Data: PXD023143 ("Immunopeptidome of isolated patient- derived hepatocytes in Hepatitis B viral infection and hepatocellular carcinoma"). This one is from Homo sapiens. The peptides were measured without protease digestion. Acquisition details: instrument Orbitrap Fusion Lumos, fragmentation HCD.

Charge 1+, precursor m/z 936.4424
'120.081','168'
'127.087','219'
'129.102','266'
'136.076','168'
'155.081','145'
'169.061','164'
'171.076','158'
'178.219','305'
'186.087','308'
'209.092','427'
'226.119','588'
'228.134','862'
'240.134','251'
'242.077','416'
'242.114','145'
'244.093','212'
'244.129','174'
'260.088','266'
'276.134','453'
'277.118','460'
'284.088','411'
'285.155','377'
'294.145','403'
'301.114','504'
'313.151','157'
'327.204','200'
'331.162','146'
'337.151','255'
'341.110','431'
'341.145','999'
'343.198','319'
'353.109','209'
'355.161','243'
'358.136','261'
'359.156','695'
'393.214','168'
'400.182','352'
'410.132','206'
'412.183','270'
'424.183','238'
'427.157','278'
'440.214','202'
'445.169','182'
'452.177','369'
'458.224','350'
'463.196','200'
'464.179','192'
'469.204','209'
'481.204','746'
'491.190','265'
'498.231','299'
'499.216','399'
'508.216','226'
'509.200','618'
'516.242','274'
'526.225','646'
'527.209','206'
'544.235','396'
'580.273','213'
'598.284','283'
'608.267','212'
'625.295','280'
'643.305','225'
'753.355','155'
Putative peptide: GQDGSVVQF 0.99
Elemental formula: C40H61N11O15 | Monoisotopic mass: 935.4349 Da | Precursor error: +0.3 ppm | Explained intensity: 39%
Fragment ions:
mz,ion
120.081,imm. F
186.087,b2
226.119,int(GSV-18)
242.077,int(DGS-18)
244.129,int(GSV)
260.088,int(DGS)
276.134,y2-18
294.145,y2
301.114,b3
327.204,int(VVQ)
341.110,b4-17
343.198,int(GSVV)
358.136,b4
359.156,int(DGSV)
393.214,y3
427.157,b5-18
445.169,b5
516.242,a6
526.225,b6-18
527.209,b6-17
544.235,b6
625.295,b7-18
643.305,b7
753.355,b8-18